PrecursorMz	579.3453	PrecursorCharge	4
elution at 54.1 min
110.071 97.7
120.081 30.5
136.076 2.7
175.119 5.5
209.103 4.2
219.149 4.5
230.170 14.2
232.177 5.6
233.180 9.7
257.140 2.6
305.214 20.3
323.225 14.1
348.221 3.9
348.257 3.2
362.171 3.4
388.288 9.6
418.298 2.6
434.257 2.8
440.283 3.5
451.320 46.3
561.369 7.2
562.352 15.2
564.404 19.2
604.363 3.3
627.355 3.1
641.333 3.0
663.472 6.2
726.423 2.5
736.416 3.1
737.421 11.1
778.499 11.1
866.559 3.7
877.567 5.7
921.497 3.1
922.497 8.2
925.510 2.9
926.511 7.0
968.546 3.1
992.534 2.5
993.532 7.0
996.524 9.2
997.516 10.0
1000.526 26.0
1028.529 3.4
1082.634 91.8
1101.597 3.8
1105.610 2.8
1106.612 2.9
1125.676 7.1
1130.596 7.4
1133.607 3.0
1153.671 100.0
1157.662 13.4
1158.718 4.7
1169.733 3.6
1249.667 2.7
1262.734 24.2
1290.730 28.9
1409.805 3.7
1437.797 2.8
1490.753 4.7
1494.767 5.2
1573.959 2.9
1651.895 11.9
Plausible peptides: {"(tmtpro)-EK(tmtpro)TDAHFVDVIK(tmtpro)": 0.99}
PTMs: a TMTpro tag on the N-terminus, a TMTpro tag on K2 and a TMTpro tag on K12; Precursor error: +0.3 ppm; Share of listed intensity explained: 66%; Cleavages seen: 10 of 11; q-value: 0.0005; Source protein: Adenylate cyclase type 9 (Adcy9, M0R5U4); Protein's organism: Rattus norvegicus; Stretches of unproven order: T3-D4
Ions assigned:
110.071 97.7 <imm H>
120.081 30.5 <imm F>
136.076 2.7 <?>
175.119 5.5 <?>
209.103 4.2 <int(AH)>
219.149 4.5 <?>
230.170 14.2 <?>
232.177 5.6 <?>
233.180 9.7 <?>
257.140 2.6 <?>
305.214 20.3 <intact tag>
323.225 14.1 <?>
348.221 3.9 <?>
348.257 3.2 <?>
362.171 3.4 <int(FVD)>
388.288 9.6 <?>
418.298 2.6 <?>
434.257 2.8 <b1>
440.283 3.5 <?>
451.320 46.3 <y1>
561.369 7.2 <?>
562.352 15.2 <?>
564.404 19.2 <y2>
604.363 3.3 <?>
627.355 3.1 <?>
641.333 3.0 <?>
663.472 6.2 <y3>
726.423 2.5 <?>
736.416 3.1 <?>
737.421 11.1 <?>
778.499 11.1 <y4>
866.559 3.7 <b2>
877.567 5.7 <y5>
921.497 3.1 <?>
922.497 8.2 <?>
925.510 2.9 <?>
926.511 7.0 <?>
968.546 3.1 <?>
992.534 2.5 <?>
993.532 7.0 <?>
996.524 9.2 <?>
997.516 10.0 <?>
1000.526 26.0 <?>
1028.529 3.4 <?>
1082.634 91.8 <b4>
1101.597 3.8 <?>
1105.610 2.8 <?>
1106.612 2.9 <?>
1125.676 7.1 <a5>
1130.596 7.4 <?>
1133.607 3.0 <?>
1153.671 100.0 <b5>
1157.662 13.4 <?>
1158.718 4.7 <?>
1169.733 3.6 <?>
1249.667 2.7 <?>
1262.734 24.2 <a6>
1290.730 28.9 <b6>
1409.805 3.7 <a7>
1437.797 2.8 <b7>
1490.753 4.7 <?>
1494.767 5.2 <?>
1573.959 2.9 <?>
1651.895 11.9 <b9>

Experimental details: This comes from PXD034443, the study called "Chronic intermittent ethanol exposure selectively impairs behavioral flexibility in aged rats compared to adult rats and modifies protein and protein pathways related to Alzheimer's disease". Sample: Rattus norvegicus. Sample details: material: hippocampus; time: aged (70 weeks old at start); tmt mix: ethanol gavage and water gavage rats; fraction: 4. The protease used was trypsin. The spectra were recorded on Q Exactive HF.